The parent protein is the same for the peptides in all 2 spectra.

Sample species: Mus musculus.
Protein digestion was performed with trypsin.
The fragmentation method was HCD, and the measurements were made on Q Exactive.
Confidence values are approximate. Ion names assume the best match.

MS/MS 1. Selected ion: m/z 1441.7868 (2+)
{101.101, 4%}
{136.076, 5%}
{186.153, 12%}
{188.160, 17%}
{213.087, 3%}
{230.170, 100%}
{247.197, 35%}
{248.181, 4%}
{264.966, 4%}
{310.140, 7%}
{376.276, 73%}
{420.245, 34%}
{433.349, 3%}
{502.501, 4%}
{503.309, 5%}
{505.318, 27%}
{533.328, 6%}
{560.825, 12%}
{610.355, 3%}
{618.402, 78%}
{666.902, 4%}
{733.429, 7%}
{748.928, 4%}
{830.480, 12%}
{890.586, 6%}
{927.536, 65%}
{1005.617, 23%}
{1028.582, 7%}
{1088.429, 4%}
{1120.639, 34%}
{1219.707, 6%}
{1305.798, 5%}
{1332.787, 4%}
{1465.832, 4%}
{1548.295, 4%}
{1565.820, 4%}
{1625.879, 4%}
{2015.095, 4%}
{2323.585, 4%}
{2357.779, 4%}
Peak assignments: 376.276 y1 +K[TMT6plex] | 505.318 y2 +E | 618.402 y3 +L | 733.429 y4 +D | 830.480 y5 +P | 927.536 y6 +P | 1028.582 y7 +T | 420.245 b1 +[TMT6plex]-W[Trp->Kynurenin] | 533.328 b2 +L | 890.586 b3 +K[TMT6plex] | 1005.617 b4 +D | 1120.639 b5 +D | 1219.707 b6 +V | 1332.787 b7 +L | 213.087 internal PD | 310.140 internal PPD | 136.076 immonium Y | 230.170 intact tag
Rank 1: [TMT6plex]-W[Trp->Kynurenin]LK[TMT6plex]DDVLYETETPPDLEK[TMT6plex] [0.90]

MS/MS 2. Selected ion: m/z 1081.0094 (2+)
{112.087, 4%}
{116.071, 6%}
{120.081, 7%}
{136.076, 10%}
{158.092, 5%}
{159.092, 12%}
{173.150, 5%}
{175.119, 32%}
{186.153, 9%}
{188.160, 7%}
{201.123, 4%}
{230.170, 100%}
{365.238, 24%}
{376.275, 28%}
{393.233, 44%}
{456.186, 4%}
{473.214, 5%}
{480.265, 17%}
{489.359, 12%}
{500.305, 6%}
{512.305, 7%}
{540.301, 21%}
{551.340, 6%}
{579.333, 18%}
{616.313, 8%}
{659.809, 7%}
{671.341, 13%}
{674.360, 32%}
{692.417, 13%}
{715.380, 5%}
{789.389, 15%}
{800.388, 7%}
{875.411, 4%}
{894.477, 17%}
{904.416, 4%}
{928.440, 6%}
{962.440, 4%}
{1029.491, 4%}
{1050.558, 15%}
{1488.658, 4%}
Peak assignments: 175.119 y1 +R | 674.360 y5 | 789.389 y6 +N[Deamidated] | 904.416 y7 +D | 393.233 b1 +[TMT6plex]-Y | 540.301 b2 +F | 671.341 b3 +M | 800.388 b4 +E | 928.440 b5 +Q | 1029.491 b6 +T | 158.092 y1-NH3 | 473.214 y3-NH3 | 365.238 a1 | 512.305 a2 | 201.123 internal TV | 112.087 immonium R-NH3 | 120.081 immonium F | 136.076 immonium Y | 159.092 immonium W | 230.170 intact tag
Rank 1: [TMT6plex]-YFMEQTVEDN[Deamidated]LAWER [0.99]

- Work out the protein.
  Myomesin 2 (Myom2, Q14BI5).

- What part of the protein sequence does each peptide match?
  YFMEQTVEDNLAWER (129-143), WLKDDVLYETETPPDLEK (1163-1180).

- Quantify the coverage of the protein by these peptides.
  33 of 1463 residues, which is 2%.